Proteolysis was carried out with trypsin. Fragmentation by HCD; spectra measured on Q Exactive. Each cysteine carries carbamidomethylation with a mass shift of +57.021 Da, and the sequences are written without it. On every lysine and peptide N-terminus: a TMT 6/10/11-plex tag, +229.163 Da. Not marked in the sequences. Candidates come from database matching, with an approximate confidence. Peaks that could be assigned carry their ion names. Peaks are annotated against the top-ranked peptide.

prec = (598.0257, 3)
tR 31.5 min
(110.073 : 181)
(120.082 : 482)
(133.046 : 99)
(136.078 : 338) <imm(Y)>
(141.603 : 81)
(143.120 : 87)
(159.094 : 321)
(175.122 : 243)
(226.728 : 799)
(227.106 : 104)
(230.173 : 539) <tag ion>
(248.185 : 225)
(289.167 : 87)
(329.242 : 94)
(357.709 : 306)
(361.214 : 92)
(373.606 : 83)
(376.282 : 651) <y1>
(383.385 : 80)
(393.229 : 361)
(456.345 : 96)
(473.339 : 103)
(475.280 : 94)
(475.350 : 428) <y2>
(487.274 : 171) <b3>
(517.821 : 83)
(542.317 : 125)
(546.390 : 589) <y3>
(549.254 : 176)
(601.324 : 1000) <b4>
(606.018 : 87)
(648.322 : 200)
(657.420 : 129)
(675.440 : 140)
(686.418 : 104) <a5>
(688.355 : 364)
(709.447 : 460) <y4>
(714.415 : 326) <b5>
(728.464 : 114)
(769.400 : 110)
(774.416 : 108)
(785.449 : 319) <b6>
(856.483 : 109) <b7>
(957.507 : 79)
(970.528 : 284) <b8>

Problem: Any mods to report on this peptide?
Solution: None.

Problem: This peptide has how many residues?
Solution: It contains 13 residues.

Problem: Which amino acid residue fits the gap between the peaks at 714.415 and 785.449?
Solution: Delta = 71.034; match: alanine (A) (residue mass 71.037).

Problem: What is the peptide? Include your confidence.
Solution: AADNIAANLYAVK (very high, 99%)